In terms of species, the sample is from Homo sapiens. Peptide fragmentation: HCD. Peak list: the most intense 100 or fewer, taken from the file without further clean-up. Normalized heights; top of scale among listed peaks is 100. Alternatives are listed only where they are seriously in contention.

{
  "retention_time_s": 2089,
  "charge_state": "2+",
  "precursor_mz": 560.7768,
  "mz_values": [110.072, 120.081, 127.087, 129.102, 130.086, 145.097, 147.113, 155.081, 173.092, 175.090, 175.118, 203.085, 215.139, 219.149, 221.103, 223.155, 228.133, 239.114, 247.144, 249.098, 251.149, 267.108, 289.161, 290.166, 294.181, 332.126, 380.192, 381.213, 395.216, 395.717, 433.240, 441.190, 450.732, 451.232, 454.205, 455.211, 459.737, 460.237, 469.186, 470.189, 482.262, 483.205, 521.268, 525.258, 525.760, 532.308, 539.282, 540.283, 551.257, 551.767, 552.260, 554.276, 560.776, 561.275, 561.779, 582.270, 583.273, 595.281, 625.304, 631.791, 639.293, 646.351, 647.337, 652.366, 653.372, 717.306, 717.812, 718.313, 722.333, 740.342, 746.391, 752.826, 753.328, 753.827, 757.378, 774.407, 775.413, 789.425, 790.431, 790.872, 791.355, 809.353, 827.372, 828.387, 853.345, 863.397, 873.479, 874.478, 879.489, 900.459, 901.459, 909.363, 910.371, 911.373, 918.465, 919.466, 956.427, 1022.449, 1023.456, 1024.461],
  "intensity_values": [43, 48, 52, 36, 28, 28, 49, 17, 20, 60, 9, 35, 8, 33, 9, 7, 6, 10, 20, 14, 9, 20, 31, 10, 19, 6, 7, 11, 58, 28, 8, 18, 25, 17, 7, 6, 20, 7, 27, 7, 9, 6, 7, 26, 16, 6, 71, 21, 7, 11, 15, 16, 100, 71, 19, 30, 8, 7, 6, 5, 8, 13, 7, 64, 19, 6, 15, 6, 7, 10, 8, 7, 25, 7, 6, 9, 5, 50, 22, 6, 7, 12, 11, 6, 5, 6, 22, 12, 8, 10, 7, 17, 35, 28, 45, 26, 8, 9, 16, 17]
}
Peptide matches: {"AMEHLGTSFK": "99%"}
Modified residues: none | Explained intensity: 69% | Bonds covered: 9 of 9 | Protein match: Prolyl 3-hydroxylase 3 (P3H3, Q8IVL6) | Organism: Homo sapiens | Stretches of unproven order: none
Annotated peaks: 110.072 = imm H; 120.081 = imm F; 129.102 = y1-H2O; 130.086 = y1-NH3; 147.113 = y1; 175.090 = a2; 203.085 = b2; 223.155 = internal HL-CO; 239.114 = internal EH-CO; 249.098 = internal EH-H2O; 251.149 = internal HL; 267.108 = internal EH; 294.181 = y2; 332.126 = b3; 380.192 = internal EHL; 381.213 = y3; 395.216 = y7++; 395.717 = y7++ isotope; 441.190 = a4; 450.732 = y8-H2O++; 451.232 = y8-H2O++ isotope; 459.737 = y8++; 460.237 = y8++ isotope; 469.186 = b4; 470.189 = b4 isotope; 482.262 = y4; 521.268 = y5-H2O; 525.258 = y9++; 525.760 = y9++ isotope; 539.282 = y5; 540.283 = y5 isotope; 551.767 = parent-H2O++; 552.260 = parent-NH3++; 554.276 = a5; 560.776 = parent++; 561.275 = parent++ isotope; 561.779 = parent++ 2nd isotope; 582.270 = b5; 583.273 = b5 isotope; 639.293 = b6; 652.366 = y6; 653.372 = y6 isotope; 722.333 = b7-H2O; 740.342 = b7; 789.425 = y7; 790.431 = y7 isotope; 809.353 = b8-H2O; 827.372 = b8; 900.459 = y8-H2O; 901.459 = y8-H2O isotope; 918.465 = y8; 919.466 = y8 isotope; 956.427 = b9-H2O